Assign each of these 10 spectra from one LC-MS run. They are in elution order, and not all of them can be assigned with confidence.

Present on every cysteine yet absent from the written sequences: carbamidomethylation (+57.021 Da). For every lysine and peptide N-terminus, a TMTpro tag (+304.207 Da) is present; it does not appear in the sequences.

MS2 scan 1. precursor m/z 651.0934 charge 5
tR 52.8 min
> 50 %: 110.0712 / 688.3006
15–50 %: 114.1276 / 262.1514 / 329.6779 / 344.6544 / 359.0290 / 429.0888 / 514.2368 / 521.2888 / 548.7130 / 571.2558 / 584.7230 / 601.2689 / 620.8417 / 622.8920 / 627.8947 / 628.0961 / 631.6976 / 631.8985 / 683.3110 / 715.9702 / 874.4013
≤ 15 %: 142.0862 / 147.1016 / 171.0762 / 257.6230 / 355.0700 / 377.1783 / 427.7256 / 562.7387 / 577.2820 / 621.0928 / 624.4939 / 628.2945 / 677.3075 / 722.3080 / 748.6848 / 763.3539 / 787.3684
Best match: SEHS[Phospho]HSTTLPRDY[Phospho]STLTSVSSHDSR [speculative, 25%] or SEHSHSTT[Phospho]LPRDY[Phospho]STLTSVSSHDSR [speculative, 10%] or SEHSHS[Phospho]TTLPRDY[Phospho]STLTSVSSHDSR [speculative, 10%] or SEHSHST[Phospho]TLPRDY[Phospho]STLTSVSSHDSR [speculative, 5%]
Too few site-determining ions to place the modification firmly.
Marked peaks for the leading candidate: 110.0712 [imm H], 257.6230 [y4^2], 262.1514 [y2], 329.6779 [b3^2], 344.6544 [y6^2], 377.1783 [y3], 514.2368 [y4], 521.2888 [b2], 577.2820 [b8-H3PO4^2], 601.2689 [y5], 688.3006 [y6], 787.3684 [y7], 874.4013 [y8]

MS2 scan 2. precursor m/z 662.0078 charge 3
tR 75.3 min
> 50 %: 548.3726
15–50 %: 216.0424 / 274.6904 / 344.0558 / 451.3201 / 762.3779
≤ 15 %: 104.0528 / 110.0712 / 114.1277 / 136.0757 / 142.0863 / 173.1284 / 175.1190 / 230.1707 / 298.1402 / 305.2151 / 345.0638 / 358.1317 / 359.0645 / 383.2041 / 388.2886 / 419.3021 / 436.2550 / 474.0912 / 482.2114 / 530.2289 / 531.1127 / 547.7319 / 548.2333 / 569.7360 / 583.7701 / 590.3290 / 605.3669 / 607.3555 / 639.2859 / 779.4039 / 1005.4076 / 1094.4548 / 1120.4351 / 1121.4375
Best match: not identified

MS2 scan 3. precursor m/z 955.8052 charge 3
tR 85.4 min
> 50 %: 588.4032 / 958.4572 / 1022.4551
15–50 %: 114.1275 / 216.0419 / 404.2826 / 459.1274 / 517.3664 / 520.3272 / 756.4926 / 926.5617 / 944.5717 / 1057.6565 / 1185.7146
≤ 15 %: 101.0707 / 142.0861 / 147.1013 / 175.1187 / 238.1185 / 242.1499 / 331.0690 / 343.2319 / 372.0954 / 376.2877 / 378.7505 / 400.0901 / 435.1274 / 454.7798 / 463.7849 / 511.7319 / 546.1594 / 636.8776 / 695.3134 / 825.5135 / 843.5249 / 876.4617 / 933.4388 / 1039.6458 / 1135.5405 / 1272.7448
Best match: VLAPASTLQSSY[Phospho]QIPTENSM[Oxidation]TAR [good, 95%]
Calculated mass: 2864.3952 Da
From protein: Desmoglein-2 (DSG2, Q14126)
Marked peaks: 101.0707 [imm Q], 175.1187 [y1], 216.0419 [imm Y(ph)], 242.1499 [LQ internal], 331.0690 [SY[Phospho] internal], 372.0954 [Y[Phospho]Q internal], 376.2877 [a1], 404.2826 [b1], 459.1274 [SY[Phospho]Q internal], 511.7319 [y9^2], 517.3664 [b2], 546.1594 [QSSY[Phospho] internal], 588.4032 [b3], 695.3134 [y6], 756.4926 [b5], 825.5135 [b6-H2O], 843.5249 [b6], 926.5617 [b7-H2O], 944.5717 [b7], 958.4572 [y9-CH4SO], 1022.4551 [y9], 1039.6458 [b8-H2O], 1057.6565 [b8], 1135.5405 [y10], 1185.7146 [b9], 1272.7448 [b10]

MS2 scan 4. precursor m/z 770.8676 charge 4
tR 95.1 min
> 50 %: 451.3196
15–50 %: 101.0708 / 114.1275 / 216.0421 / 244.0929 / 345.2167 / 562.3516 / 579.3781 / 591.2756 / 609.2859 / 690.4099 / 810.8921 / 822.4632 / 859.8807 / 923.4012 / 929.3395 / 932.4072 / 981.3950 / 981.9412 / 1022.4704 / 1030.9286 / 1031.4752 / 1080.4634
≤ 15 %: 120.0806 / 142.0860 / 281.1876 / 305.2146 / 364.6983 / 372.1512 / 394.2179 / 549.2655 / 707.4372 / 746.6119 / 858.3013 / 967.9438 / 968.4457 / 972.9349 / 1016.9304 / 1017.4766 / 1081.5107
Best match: SS[Phospho]GSGSSVADERVDY[Phospho]VVVDQQK [speculative, 25%] or SSGS[Phospho]GSSVADERVDY[Phospho]VVVDQQK [speculative, 20%] or SSGSGS[Phospho]SVADERVDY[Phospho]VVVDQQK [speculative, 15%] or S[Phospho]SGSGSSVADERVDY[Phospho]VVVDQQK [speculative, 15%]
Too few site-determining ions to place the modification firmly.
Marked peaks for the leading candidate: 101.0708 [imm Q], 216.0421 [imm Y(ph)], 244.0929 [DQ internal], 305.2146 [whole tag], 372.1512 [DQQ internal], 451.3196 [y1], 562.3516 [y2-NH3], 579.3781 [y2], 690.4099 [y3-NH3], 707.4372 [y3], 810.8921 [b14-H3PO4^2], 822.4632 [y4], 859.8807 [b14^2], 932.4072 [b15-H3PO4^2], 981.3950 [b15^2], 981.9412 [b16-H3PO4^2], 1030.9286 [b16^2], 1031.4752 [b17-H3PO4^2], 1080.4634 [b17^2]

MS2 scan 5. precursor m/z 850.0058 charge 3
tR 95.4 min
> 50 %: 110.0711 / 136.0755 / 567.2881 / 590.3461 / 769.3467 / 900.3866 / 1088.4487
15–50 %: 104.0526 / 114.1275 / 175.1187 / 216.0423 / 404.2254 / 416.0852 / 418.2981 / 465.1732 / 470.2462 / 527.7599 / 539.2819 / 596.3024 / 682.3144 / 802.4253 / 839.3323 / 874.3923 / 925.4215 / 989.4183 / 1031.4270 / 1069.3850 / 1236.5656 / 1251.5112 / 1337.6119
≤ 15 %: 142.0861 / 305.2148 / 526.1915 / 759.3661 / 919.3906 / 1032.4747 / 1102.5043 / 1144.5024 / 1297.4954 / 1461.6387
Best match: SM[Oxidation]GYDDLDY[Phospho]GMMSDYGTAR [tentative, 60%] or SM[Oxidation]GY[Phospho]DDLDYGMMSDYGTAR [tentative, 40%]
Too few site-determining ions to place the modification firmly.
From protein: Catenin delta-1 (CTNND1, O60716)
Marked peaks for the leading candidate: 104.0526 [imm M], 136.0755 [imm Y], 175.1187 [y1], 216.0423 [imm Y(ph)], 305.2148 [whole tag], 404.2254 [y4], 416.0852 [DY[Phospho]G internal], 539.2819 [b2], 567.2881 [y5], 596.3024 [b3], 682.3144 [y6], 759.3661 [b4], 769.3467 [y7], 874.3923 [b5], 900.3866 [y8], 925.4215 [b6-CH4SO], 989.4183 [b6], 1031.4270 [y9], 1088.4487 [y10], 1102.5043 [b7]

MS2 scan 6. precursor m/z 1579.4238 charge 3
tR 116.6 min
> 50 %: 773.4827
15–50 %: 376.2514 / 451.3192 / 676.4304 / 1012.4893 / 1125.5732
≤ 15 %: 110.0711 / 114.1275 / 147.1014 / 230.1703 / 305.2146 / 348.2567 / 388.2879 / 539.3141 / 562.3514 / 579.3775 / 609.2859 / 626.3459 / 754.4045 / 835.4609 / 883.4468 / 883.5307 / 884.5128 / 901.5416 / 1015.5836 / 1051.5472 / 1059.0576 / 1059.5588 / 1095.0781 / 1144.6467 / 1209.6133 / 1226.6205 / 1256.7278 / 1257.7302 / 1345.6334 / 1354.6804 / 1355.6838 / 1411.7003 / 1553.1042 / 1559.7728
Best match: FLSTY[Phospho]DGAETLCLEDIYTENVLEVWADVGM[Oxidation]AGPPQK [tentative, 40%] or FLSTYDGAETLCLEDIY[Phospho]TENVLEVWADVGM[Oxidation]AGPPQK [speculative, 10%]
Too few site-determining ions to place the modification firmly.
Marked peaks for the leading candidate: 305.2146 [whole tag], 451.3192 [y1], 562.3514 [y2-NH3], 579.3775 [y2], 676.4304 [y3], 773.4827 [y4], 884.5128 [y6-NH3], 901.5416 [y6], 1559.7728 [y12-NH3]

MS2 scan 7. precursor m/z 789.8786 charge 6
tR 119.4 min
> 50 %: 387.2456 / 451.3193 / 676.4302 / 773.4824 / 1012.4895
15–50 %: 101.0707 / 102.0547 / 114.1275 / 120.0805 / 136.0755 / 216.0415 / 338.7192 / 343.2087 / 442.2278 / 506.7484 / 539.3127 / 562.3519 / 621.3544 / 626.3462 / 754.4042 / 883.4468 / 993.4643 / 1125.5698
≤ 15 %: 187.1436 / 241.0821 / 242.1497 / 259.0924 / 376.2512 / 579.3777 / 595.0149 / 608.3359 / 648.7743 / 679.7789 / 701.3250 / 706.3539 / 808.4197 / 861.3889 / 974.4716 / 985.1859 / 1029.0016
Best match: AYSQEEITQGFEETGDTLYAPY[Phospho]STHFQLQNQPPQK [speculative, 35%] or AYSQEEITQGFEETGDTLY[Phospho]APYSTHFQLQNQPPQK [speculative, 30%] or AYSQEEITQGFEETGDTLYAPYST[Phospho]HFQLQNQPPQK [speculative, 5%] or AYSQEEITQGFEETGDTLYAPYS[Phospho]THFQLQNQPPQK [speculative, 5%]
Too few site-determining ions to place the modification firmly.
Marked peaks for the leading candidate: 101.0707 [imm Q], 102.0547 [imm E], 120.0805 [imm F], 136.0755 [imm Y], 216.0415 [imm Y(ph)], 241.0821 [EE-H2O internal], 242.1497 [QL internal], 259.0924 [EE internal], 338.7192 [y3^2], 376.2512 [b1], 387.2456 [y4^2], 451.3193 [y1], 539.3127 [b2], 562.3519 [y2-NH3], 579.3777 [y2], 608.3359 [b3-H2O], 626.3462 [b3], 676.4302 [y3], 754.4042 [b4], 773.4824 [y4], 883.4468 [b5], 1012.4895 [b6], 1125.5698 [b7]

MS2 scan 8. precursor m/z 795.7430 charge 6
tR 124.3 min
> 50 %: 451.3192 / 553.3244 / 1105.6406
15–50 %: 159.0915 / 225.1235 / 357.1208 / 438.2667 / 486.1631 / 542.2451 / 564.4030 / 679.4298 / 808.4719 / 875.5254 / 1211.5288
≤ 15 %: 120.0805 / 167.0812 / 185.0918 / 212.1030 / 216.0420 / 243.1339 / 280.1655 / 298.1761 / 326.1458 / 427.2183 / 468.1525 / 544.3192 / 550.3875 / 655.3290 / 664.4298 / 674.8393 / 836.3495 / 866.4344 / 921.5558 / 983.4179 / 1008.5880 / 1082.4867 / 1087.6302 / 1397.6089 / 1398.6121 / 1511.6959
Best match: unidentified

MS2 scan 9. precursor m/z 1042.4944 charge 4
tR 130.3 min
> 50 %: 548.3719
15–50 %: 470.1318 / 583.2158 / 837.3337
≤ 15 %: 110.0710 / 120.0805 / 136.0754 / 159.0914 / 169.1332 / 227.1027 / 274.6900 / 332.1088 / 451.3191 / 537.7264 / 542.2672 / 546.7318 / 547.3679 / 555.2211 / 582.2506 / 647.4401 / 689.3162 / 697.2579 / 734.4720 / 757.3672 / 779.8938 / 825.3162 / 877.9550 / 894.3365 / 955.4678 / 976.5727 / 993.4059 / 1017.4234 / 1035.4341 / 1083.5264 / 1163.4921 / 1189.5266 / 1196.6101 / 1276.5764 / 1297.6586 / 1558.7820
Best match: Y[Phospho]SSDPTGALTEDSIDDTFLPVPEY[Phospho]INQSVPK [good, 90%]
Calculated mass: 4165.9559 Da
From protein: Epidermal growth factor receptor (EGFR, P00533)
Marked peaks: 120.0805 [imm F], 136.0754 [imm Y], 227.1027 [PE internal], 274.6900 [y2^2], 332.1088 [EDS internal], 451.3191 [y1], 470.1318 [PEY[Phospho] internal], 548.3719 [y2], 583.2158 [PEY[Phospho]I internal], 647.4401 [y3], 697.2579 [PEY[Phospho]IN internal], 734.4720 [y4], 779.8938 [y10^2], 825.3162 [PEY[Phospho]INQ internal], 837.3337 [b4], 877.9550 [y12^2], 976.5727 [y6], 1017.4234 [b6-H2O], 1035.4341 [b6], 1163.4921 [b8], 1276.5764 [b9], 1558.7820 [y10]

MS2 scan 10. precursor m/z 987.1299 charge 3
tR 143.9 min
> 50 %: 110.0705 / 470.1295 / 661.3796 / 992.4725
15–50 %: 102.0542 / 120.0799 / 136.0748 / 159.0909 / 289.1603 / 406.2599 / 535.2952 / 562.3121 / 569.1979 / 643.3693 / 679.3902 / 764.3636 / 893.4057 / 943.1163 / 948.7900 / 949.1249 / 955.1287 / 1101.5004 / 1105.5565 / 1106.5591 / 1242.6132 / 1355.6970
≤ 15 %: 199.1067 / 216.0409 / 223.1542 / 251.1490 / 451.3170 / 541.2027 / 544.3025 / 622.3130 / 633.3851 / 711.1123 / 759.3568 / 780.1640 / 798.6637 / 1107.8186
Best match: TSS[Phospho]VPEY[Phospho]VYNLHLVENDFVGGR [tentative, 40%] or TS[Phospho]SVPEY[Phospho]VYNLHLVENDFVGGR [speculative, 30%] or TSSVPEY[Phospho]VY[Phospho]NLHLVENDFVGGR [speculative, 20%] or TSS[Phospho]VPEYVY[Phospho]NLHLVENDFVGGR [speculative, 5%]
Too few site-determining ions to place the modification firmly.
From protein: Plakophilin-2 (PKP2, Q99959)
Marked peaks for the leading candidate: 102.0542 [imm E], 110.0705 [imm H], 120.0799 [imm F], 136.0748 [imm Y], 216.0409 [imm Y(ph)], 223.1542 [LH-CO internal], 251.1490 [LH internal], 289.1603 [y3], 406.2599 [b1], 470.1295 [PEY[Phospho] internal], 535.2952 [y5], 562.3121 [b3-H3PO4], 569.1979 [VPEY[Phospho] internal], 661.3796 [b4-H3PO4], 759.3568 [b4], 764.3636 [y7], 893.4057 [y8], 992.4725 [y9], 1105.5565 [y10], 1106.5591 [y10 iso1], 1242.6132 [y11], 1355.6970 [y12]

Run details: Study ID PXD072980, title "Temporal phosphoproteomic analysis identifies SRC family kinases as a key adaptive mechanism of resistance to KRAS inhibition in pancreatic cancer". The analysed material came from Homo sapiens. Conditions of this sample: strain: Panc 04.03; material: pancreatic cancer cells. The peptides come from proteins digested with trypsin. Instrument used: Orbitrap Exploris 480. Fragmentation used: HCD.